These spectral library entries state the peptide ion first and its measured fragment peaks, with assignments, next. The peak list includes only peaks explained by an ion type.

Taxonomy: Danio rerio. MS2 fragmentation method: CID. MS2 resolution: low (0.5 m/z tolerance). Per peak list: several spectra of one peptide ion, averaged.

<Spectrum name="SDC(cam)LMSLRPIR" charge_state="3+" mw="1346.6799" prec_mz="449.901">
<mz>203.0 327.8 371.4 382.6 385.2 436.8 444.0 476.2 482.2 493.4 573.4 607.2 630.8</mz>
<rel>0.090 0.028 0.184 0.124 0.046 0.306 0.229 0.024 0.025 0.343 1.000 0.023 0.041</rel>
<ann>"b2" "y5++" "y6++" "y9+++" "y3" "y7++" "precursor-H2O+++" "b4" "b8++" "y8++" "y9++" "b5" "y10++"</ann>
</Spectrum>
Match probability: 99%

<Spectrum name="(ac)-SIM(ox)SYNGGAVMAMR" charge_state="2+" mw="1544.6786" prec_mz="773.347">
<mz>306.2 377.4 508.4 509.4 622.2 640.4 652.4 735.4 736.4 754.4 764.4 792.4 906.4 907.4 939.4 1038.4 1039.6 1156.6 1169.4 1170.6 1240.6 1371.8</mz>
<rel>0.235 0.481 0.901 0.297 0.218 0.191 0.202 0.158 0.179 0.157 1.000 0.195 0.365 0.252 0.287 0.677 0.395 0.290 0.538 0.245 0.164 0.224</rel>
<ann>"y2" "y3" "y4" "y4 13C" "b5-H2O" "b5" "y12++" "y7" "b6-H2O" "b6" "precursor-H2O++" "y8" "y9" "y9 13C" "b9" "b10" "b10 13C" "y11" "b11" "b11 13C" "b12" "b13"</ann>
</Spectrum>
Match probability: 99%

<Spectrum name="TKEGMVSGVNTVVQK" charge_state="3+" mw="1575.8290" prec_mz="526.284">
<mz>374.4 445.2 466.4 473.4 474.4 502.4 520.6 574.4 575.4 646.4 647.4 670.4 674.4 688.4 689.4 707.0 715.8 733.4 790.4 889.4</mz>
<rel>0.142 0.166 0.105 0.173 0.058 0.093 1.000 0.162 0.060 0.132 0.061 0.107 0.053 0.454 0.156 0.096 0.092 0.060 0.093 0.065</rel>
<ann>"y3" "b9++" "y9++" "y4" "y4 13C" "b10++" "precursor-H2O+++" "y5" "y5 13C" "b6" "b6 13C" "y6-H2O" "y13++" "y6" "y6 13C" "b14-H2O++" "b14++" "b7" "b8" "b9"</ann>
</Spectrum>
Match probability: 99%

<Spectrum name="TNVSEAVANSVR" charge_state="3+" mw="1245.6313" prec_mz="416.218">
<mz>216.0 273.6 323.2 351.2 361.2 362.2 386.6 410.2 475.2 476.2 487.2 516.2 531.2 546.2 602.2 603.2 701.4 702.4</mz>
<rel>0.049 0.210 0.082 0.251 0.124 0.037 0.403 1.000 0.504 0.112 0.087 0.052 0.036 0.320 0.282 0.088 0.240 0.085</rel>
<ann>"b2" "y5++" "y6++" "b7++" "y3" "y3 13C" "b8++" "precursor-H2O+++" "y4" "y4 13C" "b10++" "y10++" "b5" "y5" "b6" "b6 13C" "b7" "b7 13C"</ann>
</Spectrum>
Match probability: 99%

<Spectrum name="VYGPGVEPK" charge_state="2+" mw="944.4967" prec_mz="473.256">
<mz>235.0 244.2 263.0 320.2 355.2 373.2 455.2 464.2 573.2 626.2 683.4 684.4 702.4 846.4 847.4</mz>
<rel>0.298 0.049 0.194 0.062 0.051 0.052 0.043 0.132 0.088 0.114 1.000 0.417 0.061 0.055 0.029</rel>
<ann>"a2" "y2" "b2" "b3" "y3-H2O" "y3" "y4-NH3" "precursor-H2O++" "b6" "y6" "y7" "y7 13C" "b7" "y8" "y8 13C"</ann>
</Spectrum>
Match probability: 99%

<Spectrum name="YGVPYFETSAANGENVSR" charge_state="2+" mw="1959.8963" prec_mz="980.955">
<mz>661.4 662.4 691.4 775.4 821.4 846.4 847.4 917.4 918.6 972.4 1004.4 1005.6 1097.6 1105.6 1106.6 1234.6 1235.6 1381.8 1382.8</mz>
<rel>0.402 0.156 0.211 0.446 1.000 0.717 0.303 0.453 0.207 0.881 0.439 0.233 0.118 0.403 0.290 0.196 0.131 0.197 0.139</rel>
<ann>"y6" "y6 13C" "y13++" "y7" "y15++" "y8" "y8 13C" "y9" "y9 13C" "precursor-H2O++" "y10" "y10 13C" "b10-H2O" "y11" "y11 13C" "y12" "y12 13C" "y13" "y13 13C"</ann>
</Spectrum>
Match probability: 99%